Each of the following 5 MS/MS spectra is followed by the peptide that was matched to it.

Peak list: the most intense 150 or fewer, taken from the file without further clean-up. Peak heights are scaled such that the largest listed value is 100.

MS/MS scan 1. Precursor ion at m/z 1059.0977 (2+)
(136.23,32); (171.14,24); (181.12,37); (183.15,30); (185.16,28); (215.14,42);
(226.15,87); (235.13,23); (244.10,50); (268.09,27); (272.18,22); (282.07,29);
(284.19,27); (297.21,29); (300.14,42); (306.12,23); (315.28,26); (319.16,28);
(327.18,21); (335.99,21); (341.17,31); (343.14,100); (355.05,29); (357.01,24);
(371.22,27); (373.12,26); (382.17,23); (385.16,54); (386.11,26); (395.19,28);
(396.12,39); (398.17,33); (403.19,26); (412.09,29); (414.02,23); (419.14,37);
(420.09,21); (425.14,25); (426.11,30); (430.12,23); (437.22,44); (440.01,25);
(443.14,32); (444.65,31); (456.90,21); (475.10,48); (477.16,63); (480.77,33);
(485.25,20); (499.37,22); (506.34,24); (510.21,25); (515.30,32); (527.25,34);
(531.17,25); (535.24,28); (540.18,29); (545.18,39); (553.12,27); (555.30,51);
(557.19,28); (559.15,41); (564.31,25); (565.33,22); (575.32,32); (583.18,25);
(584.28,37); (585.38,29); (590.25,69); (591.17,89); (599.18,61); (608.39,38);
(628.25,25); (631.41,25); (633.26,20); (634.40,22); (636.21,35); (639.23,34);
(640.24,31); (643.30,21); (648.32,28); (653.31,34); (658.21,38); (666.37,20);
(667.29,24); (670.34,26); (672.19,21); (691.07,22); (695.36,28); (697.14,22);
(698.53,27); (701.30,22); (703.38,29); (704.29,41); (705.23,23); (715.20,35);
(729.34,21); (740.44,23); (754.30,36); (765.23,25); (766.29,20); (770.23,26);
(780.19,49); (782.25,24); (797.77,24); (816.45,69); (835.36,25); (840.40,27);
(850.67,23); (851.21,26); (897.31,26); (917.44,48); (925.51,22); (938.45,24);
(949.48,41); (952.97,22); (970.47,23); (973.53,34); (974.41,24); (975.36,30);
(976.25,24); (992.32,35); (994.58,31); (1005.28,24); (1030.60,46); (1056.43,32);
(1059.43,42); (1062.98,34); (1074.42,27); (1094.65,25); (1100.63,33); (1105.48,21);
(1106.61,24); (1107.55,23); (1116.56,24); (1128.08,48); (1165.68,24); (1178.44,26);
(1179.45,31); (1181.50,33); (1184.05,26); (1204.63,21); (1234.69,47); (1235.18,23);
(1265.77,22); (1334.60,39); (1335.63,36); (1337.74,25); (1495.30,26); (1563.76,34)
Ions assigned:
mz,ion
185.16,a2
300.14,a3
385.16,b4
485.25,y5-H2O
555.30,b6
590.25,y6
703.38,y7
816.45,y8
917.44,y9
952.97,y19++
1030.60,y10
1234.69,y12
Best match: IVDGAVNLTGFITLLSGEGLK
Probability correct: 90%
Lower-ranked matches: none in contention
Modifications: none
Observed mass: 2116.181 Da
Residues the ladder does not order: I1-V2, D3-G4, A5-V6, N7-T9, G10-F11, S16-K21

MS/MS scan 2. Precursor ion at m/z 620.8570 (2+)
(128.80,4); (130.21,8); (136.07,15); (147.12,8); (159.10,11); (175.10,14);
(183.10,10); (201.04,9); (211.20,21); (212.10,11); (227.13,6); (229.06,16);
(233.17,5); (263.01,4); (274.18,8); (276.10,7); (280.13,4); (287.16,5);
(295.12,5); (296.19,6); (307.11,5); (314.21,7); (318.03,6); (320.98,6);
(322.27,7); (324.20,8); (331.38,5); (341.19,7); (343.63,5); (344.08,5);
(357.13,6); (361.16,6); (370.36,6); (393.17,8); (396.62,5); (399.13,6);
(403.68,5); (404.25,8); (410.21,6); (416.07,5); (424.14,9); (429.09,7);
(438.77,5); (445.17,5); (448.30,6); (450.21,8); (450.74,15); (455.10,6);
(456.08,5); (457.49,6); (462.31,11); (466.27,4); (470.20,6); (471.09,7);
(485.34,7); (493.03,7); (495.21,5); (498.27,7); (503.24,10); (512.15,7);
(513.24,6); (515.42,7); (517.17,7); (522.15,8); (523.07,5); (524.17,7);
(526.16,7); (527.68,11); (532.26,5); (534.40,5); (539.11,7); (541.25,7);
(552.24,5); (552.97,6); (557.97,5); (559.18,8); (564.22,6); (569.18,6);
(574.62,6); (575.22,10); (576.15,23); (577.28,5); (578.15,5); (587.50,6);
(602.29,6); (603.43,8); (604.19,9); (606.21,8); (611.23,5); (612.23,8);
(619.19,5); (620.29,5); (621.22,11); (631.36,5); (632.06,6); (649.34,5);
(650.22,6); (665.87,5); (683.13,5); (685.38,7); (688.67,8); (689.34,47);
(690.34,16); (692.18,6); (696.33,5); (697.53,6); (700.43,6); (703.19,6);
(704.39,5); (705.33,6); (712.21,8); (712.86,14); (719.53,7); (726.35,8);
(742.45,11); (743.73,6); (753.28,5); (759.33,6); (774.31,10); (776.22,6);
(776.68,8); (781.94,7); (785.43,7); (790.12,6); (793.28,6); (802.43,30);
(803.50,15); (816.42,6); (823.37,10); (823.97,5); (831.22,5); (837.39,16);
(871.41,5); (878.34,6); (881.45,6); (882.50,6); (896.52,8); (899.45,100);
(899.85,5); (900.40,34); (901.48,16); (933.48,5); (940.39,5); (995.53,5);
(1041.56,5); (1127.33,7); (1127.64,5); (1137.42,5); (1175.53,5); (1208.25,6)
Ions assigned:
mz,ion
175.10,y1
201.04,a2
229.06,b2
274.18,y2
324.20,b3-H2O
445.17,y4-NH3
450.74,y8++
462.31,y4
552.24,b5
559.18,y5-NH3
576.15,y5
577.28,y5 13C
689.34,y6
690.34,y6 13C
785.43,y7-NH3
802.43,y7
803.50,y7 13C
899.45,y8
995.53,y9-NH3
1127.64,y10
Best match: IDLPLLNMGVR
Probability correct: 99%
Lower-ranked matches: none in contention
Modifications: none
Observed mass: 1239.699 Da
Residues the ladder does not order: M8-G9

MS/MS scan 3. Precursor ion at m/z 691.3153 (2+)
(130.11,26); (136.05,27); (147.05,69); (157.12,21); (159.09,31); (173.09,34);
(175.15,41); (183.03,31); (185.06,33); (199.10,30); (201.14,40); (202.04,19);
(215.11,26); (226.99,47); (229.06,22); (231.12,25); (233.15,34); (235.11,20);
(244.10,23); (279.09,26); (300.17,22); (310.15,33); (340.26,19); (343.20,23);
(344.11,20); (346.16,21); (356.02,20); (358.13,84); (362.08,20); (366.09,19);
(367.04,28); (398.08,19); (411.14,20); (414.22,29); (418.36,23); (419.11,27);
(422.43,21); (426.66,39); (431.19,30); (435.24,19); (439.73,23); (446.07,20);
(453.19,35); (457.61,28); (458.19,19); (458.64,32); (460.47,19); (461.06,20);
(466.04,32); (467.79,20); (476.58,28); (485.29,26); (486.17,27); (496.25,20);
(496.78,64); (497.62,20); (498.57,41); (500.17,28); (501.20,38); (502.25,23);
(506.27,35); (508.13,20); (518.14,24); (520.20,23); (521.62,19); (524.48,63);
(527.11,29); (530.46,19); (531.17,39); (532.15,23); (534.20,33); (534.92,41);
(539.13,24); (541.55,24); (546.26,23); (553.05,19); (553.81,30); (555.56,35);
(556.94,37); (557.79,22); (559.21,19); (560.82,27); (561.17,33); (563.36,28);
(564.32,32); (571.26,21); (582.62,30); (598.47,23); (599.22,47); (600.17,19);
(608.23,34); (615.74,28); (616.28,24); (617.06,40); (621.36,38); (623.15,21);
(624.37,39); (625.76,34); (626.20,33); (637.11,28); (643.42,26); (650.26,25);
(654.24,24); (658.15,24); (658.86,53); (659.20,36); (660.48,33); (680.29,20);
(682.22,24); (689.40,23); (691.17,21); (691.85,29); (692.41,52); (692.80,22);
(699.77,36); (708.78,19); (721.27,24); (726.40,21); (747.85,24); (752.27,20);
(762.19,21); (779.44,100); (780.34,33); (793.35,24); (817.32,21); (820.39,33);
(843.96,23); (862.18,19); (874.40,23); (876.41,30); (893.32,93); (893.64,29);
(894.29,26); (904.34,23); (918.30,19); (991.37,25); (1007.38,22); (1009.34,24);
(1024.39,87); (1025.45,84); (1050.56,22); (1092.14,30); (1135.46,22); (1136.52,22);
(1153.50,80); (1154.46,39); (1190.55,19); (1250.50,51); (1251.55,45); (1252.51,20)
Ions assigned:
mz,ion
157.12,y1-H2O
175.15,y1
201.14,a2
215.11,y2-NH3
229.06,b2
358.13,b3
621.36,y5
625.76,y11++
682.22,precursor-H2O++
779.44,y7
780.34,y7 13C
876.41,y8-NH3
893.32,y8
1024.39,y9
1135.46,y10-H2O
1153.50,y10
1154.46,y10 13C
1250.50,y11
1251.55,y11 13C
Best match: MPEMNGTEFLGR
Probability correct: 99%
Lower-ranked matches: none in contention
Modifications: none
Observed mass: 1380.616 Da
Residues the ladder does not order: G6-T7, E8-G11

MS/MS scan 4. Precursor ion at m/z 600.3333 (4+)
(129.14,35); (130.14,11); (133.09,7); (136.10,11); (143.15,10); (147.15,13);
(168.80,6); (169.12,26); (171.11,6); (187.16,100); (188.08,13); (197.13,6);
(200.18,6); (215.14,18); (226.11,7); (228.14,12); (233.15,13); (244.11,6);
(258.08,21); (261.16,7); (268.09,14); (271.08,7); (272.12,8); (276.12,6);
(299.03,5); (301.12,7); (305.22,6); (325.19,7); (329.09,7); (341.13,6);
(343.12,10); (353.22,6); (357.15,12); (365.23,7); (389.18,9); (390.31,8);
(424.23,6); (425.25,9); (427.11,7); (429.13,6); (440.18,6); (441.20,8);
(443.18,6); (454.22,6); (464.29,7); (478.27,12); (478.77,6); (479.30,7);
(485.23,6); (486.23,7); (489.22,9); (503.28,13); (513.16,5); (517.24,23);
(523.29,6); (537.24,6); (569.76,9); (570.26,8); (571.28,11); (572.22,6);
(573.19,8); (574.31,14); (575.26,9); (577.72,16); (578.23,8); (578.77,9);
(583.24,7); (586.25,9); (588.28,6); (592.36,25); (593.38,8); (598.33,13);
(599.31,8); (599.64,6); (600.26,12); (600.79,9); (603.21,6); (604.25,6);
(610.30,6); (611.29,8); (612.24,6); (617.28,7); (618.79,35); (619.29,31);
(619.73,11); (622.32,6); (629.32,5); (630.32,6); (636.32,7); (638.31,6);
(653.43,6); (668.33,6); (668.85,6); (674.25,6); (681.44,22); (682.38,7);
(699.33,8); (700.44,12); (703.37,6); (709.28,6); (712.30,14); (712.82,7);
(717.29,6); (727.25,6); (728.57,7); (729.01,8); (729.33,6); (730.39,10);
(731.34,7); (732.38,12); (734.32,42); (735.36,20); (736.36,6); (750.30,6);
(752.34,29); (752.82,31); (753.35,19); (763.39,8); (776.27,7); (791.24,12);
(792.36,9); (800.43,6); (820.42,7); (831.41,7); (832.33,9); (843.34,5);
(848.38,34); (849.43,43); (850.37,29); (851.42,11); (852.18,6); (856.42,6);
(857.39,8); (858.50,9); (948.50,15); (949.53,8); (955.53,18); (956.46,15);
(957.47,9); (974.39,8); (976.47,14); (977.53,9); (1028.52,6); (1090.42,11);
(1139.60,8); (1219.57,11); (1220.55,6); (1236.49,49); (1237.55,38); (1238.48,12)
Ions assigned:
mz,ion
129.14,y1-H2O
136.10,Y immonium
147.15,y1
187.16,a2
197.13,b2-H2O
215.14,b2
228.14,y2-H2O
244.11,a3
272.12,b3
325.19,b4-H2O
343.12,b4
454.22,b5-H2O
523.29,y4
571.28,b6
618.79,y10++
619.29,y5-H2O
668.33,y11++
681.44,b7-H2O
699.33,b7
734.32,y6
735.36,y6 13C
752.82,y13++
848.38,y7
976.47,y8
977.53,y8 13C
1028.52,y18++
1139.60,y9
1219.57,y10-NH3
1220.55,y10-NH3 13C
1236.49,y10
1237.55,y10 13C
Best match: TLGAEVKPVPAVPYKNPNNYVK
Probability correct: 99%
Lower-ranked matches: none in contention
Modifications: none
Observed mass: 2397.304 Da
Residues the ladder does not order: T1-L2, E5-V6, P8-V9, P10-A11, P17-N18, N19-V21

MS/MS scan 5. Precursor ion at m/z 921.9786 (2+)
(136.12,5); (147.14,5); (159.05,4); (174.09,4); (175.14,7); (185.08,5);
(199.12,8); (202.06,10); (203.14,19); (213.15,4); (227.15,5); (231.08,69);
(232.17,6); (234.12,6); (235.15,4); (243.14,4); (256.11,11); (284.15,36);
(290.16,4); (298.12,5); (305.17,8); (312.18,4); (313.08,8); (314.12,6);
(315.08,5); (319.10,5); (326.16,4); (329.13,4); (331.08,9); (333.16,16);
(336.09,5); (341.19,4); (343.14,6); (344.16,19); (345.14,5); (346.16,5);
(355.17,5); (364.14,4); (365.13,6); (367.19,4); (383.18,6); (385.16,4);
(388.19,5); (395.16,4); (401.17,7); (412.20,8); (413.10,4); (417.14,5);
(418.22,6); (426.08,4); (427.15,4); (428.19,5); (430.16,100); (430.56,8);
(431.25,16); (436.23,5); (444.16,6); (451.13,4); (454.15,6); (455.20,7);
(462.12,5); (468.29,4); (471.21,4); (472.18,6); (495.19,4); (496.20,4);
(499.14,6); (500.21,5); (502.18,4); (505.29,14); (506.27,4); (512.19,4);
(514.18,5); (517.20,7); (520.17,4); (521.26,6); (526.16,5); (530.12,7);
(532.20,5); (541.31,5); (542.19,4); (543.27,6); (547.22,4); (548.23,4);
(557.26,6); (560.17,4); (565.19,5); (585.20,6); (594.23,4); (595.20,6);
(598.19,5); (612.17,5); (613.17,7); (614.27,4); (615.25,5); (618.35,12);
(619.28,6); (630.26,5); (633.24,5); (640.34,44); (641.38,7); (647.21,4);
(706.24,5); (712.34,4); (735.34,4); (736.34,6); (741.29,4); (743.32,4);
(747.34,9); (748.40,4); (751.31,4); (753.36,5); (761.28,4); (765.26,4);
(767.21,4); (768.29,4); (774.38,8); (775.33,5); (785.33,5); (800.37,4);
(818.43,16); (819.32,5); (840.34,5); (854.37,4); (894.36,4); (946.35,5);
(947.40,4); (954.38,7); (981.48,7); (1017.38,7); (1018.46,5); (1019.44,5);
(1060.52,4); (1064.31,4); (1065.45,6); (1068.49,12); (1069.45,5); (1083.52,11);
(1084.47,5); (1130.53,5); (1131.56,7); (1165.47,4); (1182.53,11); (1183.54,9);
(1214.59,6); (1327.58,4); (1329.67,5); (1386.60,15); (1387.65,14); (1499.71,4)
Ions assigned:
mz,ion
136.12,Y immonium
147.14,y1
203.14,a2
213.15,b2-H2O
231.08,b2
234.12,y2
305.17,y3
326.16,b3-H2O
344.16,b3
418.22,y4
505.29,y5
506.27,y5 13C
514.18,b5
618.35,y6
619.28,y6 13C
747.34,y7 or a7
818.43,y8
819.32,y8 13C
981.48,y9
1068.49,y10
1069.45,y10 13C
1182.53,y11
1183.54,y11 13C
1329.67,y12
1386.60,y13
1387.65,y13 13C
1499.71,y14
Best match: TEILGFNSYAELSLASK
Probability correct: 99%
Lower-ranked matches: none in contention
Modifications: none
Observed mass: 1841.943 Da
Residues the ladder does not order: T1-E2, A10-E11

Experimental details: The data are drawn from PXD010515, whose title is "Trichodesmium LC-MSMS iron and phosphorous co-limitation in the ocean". Sample: Trichodesmium erythraeum IMS101. Sample conditions: strain: IMS101. Protease for the digest: trypsin. The measurements were made on Orbitrap Fusion. Fragment masses are of low resolution, good to about 0.5 m/z.